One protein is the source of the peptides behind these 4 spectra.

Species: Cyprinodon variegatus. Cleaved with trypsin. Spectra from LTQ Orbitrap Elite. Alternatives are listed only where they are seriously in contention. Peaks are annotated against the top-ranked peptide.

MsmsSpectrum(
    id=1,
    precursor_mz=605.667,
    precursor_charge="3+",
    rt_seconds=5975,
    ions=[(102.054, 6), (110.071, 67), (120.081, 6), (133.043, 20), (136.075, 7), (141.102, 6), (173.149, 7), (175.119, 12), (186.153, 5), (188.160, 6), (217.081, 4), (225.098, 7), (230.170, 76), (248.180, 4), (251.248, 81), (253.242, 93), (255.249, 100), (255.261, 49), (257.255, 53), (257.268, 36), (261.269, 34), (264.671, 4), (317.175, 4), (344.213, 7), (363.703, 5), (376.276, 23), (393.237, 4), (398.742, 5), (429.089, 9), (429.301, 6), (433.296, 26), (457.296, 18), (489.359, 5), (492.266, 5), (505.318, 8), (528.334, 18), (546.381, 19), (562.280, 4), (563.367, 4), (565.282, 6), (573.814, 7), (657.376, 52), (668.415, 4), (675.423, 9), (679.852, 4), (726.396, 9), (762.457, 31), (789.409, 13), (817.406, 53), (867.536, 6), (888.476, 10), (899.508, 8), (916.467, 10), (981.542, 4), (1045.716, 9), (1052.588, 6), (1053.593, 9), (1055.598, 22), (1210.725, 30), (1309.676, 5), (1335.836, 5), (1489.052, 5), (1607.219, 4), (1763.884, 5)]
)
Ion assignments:
376.28	y1+ +K(tmt)
433.30	y2+ +G
546.38	y3+ +L
675.42	y4+ +E
762.46	y5+ +S
899.51	y6+ +H
679.85	y10++
344.21	b1+ +(tmt)-N
457.30	b2+ +L
528.33	b3+ +A
657.38	b4+ +E
817.41	b5+ +C(cam)
916.47	b6+ +V
429.30	a2+
789.41	a5+
888.48	a6+
102.05	E immonium
110.07	H immonium
133.04	C(cam) immonium
230.17	cleaved tag
Interpretation: (tmt)-NLAEC(cam)VHSELGK(tmt) (confidence 0.99)

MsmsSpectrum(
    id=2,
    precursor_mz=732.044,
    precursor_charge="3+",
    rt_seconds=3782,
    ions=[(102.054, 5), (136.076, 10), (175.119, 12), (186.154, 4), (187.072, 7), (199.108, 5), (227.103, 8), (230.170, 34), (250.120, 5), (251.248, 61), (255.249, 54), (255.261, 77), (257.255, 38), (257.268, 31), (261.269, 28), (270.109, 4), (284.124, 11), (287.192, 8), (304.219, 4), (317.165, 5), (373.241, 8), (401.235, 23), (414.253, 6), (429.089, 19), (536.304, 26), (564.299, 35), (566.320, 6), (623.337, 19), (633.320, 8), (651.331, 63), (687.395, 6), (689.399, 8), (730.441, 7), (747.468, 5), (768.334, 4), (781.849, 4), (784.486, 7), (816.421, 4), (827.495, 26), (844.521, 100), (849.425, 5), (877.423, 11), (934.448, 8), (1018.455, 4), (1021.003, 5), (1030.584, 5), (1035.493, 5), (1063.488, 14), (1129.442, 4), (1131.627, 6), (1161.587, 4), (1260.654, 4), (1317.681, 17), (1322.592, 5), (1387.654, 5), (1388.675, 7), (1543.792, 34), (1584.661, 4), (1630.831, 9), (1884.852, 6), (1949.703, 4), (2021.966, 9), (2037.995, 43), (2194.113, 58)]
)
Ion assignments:
175.12	y1+ +R
747.47	y5+
844.52	y6+ +P
1030.58	y8+ +GE
1131.63	y9+ +T
566.32	y9++
1543.79	y13+
1630.83	y14+ +S
287.19	b1+ +(tmt)-G
401.24	b2+ +N
564.30	b3+ +Y
651.33	b4+ +S
877.42	b6+ +PE
934.45	b7+ +G
1063.49	b8+ +E
730.44	y5-NH3+
827.50	y6-NH3+
414.25	y6-NH3++
633.32	b4-H2O+
373.24	a2+
536.30	a3+
623.34	a4+
849.43	a6+
1035.49	a8+
2194.11	prec+
187.07	EG internal
199.11	PE-CO internal
227.10	PE internal
284.12	PEG internal
102.05	E immonium
136.08	Y immonium
230.17	cleaved tag
Interpretation: (tmt)-GNYSPEGETGEPGTGK(tmt)R (confidence 0.99)

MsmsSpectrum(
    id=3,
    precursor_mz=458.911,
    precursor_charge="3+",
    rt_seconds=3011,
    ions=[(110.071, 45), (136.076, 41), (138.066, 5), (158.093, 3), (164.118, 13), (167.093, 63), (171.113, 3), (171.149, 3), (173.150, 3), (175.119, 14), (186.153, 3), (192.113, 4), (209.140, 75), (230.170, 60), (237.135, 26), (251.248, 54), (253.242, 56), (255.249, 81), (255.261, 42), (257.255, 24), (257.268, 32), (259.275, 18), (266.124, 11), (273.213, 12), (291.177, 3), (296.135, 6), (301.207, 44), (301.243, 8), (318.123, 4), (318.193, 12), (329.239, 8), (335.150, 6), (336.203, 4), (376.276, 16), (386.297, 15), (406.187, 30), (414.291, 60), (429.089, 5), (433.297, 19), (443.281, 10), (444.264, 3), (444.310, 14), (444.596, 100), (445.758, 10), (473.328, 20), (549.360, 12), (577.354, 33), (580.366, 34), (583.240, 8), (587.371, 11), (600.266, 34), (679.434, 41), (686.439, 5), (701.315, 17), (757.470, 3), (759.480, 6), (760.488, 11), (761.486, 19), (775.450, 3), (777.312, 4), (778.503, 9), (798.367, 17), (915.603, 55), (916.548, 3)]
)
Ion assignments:
175.12	y1+ +R
335.15	y2+ +C(cam)
406.19	y3+ +A
600.27	y4+ +H(cam)
701.32	y5+ +T
798.37	y6+ +P
301.21	b1+ +(tmt)-A
414.29	b2+ +L
577.35	b3+ +Y
775.45	b5+ +PT
158.09	y1-NH3+
318.12	y2-NH3+
583.24	y4-NH3+
273.21	a1+
386.30	a2+
549.36	a3+
110.07	H immonium
136.08	Y immonium
230.17	cleaved tag
Interpretation: (tmt)-ALYPTH(cam)AC(cam)R (confidence 0.90)

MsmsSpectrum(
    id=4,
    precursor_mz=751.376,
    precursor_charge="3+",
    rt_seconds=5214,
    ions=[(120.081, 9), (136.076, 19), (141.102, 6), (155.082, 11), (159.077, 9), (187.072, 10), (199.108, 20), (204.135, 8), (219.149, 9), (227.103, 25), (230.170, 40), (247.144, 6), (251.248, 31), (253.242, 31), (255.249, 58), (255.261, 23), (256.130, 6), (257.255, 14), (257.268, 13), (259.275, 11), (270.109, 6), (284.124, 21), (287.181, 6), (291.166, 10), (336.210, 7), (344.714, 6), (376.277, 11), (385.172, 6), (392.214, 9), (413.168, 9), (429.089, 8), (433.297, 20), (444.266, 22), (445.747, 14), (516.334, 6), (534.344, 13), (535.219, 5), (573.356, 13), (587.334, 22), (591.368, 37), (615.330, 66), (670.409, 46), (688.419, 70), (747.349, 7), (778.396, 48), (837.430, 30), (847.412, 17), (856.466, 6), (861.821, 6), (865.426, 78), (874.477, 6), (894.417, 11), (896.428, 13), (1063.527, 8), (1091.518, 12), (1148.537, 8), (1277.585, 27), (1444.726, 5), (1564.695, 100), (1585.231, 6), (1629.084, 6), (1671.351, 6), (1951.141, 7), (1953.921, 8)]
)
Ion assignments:
376.28	y1+ +K(tmt)
433.30	y2+ +G
534.34	y3+ +T
591.37	y4+ +G
688.42	y5+ +P
344.71	y5++
874.48	y7+ +GE
444.27	b2+ +(tmt)-VN(deam)
615.33	b4+ +GN
778.40	b5+ +Y
865.43	b6+ +S
1091.52	b8+ +PE
1148.54	b9+ +G
1277.59	b10+ +E
1564.70	b13+ +TGE
516.33	y3-H2O+
573.36	y4-H2O+
287.18	y4-H2O++
670.41	y5-H2O+
856.47	y7-H2O+
847.41	b6-H2O+
587.33	a4+
837.43	a6+
1063.53	a8+
155.08	PG internal
159.08	TG internal
187.07	EG internal
199.11	PE-CO internal
227.10	PE internal
256.13	PGT internal
284.12	PEG internal
385.17	TGEP internal
413.17	PEGE internal
136.08	Y immonium
230.17	cleaved tag
Interpretation: (tmt)-VN(deam)GNYSPEGETGEPGTGK(tmt) (confidence 0.98)

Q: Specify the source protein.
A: Phenylalanine-4-hydroxylase (A0A3Q2D4E9).

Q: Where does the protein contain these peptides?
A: VNGNYSPEGETGEPGTGK (26-43), GNYSPEGETGEPGTGKR (28-44), ALYPTHACR (221-229), NLAECVHSELGK (457-468).

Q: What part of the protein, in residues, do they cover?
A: Coverage 8% (40/477 residues).